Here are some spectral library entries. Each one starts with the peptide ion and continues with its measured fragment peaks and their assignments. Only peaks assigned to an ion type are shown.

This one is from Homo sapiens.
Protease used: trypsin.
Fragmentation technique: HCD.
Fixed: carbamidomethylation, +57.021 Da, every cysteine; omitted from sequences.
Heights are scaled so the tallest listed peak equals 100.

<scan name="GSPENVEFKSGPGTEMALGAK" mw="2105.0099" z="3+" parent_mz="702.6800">
<moz>129.103 275.173 341.146 343.163 440.216 487.751 569.257 623.832 654.663 654.996 697.368 719.381 752.879 761.886 811.422 868.438 932.963 974.501 981.500 1031.523 1118.558</moz>
<int>19 7 9 7 7 8 5 10 75 100 23 8 10 24 18 45 9 16 9 22 24</int>
<ion>"y1-H2O" "y3" "PEN internal" "ENV internal" "PENV internal" "y10 2+" "PENVE internal" "y13 2+" "y19 3+" "y19 3+ 13C" "y14 2+" "y7" "y15-H2O 2+" "y15 2+" "y16 2+" "y17 2+" "y18 2+" "y10" "y19 2+" "y11" "y12"</ion>
</scan>
Posterior probability: 99%